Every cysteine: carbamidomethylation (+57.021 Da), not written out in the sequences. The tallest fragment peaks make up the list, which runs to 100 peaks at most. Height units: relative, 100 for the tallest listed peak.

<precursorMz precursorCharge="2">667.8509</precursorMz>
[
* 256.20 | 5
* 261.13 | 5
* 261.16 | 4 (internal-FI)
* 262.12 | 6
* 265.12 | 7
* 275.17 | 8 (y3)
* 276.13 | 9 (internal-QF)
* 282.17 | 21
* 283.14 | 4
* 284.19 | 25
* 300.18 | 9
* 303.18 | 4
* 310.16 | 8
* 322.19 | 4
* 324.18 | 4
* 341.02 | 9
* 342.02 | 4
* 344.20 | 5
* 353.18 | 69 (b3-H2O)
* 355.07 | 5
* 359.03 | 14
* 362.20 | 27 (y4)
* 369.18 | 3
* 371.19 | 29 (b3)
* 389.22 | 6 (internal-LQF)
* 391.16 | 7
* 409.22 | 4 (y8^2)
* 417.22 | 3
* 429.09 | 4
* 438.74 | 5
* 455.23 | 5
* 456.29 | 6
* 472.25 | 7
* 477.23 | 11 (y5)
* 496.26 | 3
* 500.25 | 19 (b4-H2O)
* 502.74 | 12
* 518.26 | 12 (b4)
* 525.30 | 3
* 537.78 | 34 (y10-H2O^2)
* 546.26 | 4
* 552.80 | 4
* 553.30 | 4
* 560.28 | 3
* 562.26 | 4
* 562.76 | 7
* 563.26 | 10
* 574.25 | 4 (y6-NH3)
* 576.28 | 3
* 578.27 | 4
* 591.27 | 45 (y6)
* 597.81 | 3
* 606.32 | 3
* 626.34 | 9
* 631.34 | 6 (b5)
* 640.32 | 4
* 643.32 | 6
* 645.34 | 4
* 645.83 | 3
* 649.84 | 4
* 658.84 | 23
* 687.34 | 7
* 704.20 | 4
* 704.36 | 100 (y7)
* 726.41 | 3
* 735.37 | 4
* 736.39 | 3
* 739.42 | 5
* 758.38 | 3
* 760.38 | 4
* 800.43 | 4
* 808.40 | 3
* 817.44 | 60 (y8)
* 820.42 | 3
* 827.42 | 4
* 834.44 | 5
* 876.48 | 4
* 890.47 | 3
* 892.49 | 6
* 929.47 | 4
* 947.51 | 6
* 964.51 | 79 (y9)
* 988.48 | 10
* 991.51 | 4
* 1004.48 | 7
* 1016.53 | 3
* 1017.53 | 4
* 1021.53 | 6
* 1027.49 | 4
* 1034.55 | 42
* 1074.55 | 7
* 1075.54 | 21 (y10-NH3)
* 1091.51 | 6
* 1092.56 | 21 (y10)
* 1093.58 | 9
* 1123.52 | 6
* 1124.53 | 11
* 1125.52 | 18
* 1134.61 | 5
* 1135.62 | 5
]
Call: ELQFILNDSGAK - confident
Mods: none
Formula: C59H95N15O20
Theoretical neutral mass: 1333.6878 Da
Precursor mass error: -0.4 ppm
Intensity explained: 52%
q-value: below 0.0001
Neutral mass: 1333.687 Da

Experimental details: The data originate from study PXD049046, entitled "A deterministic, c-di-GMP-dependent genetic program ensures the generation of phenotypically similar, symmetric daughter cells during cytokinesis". Sample from Myxococcus xanthus. Proteolysis: trypsin. The instrument was Orbitrap Exploris 480, and the fragmentation method was HCD.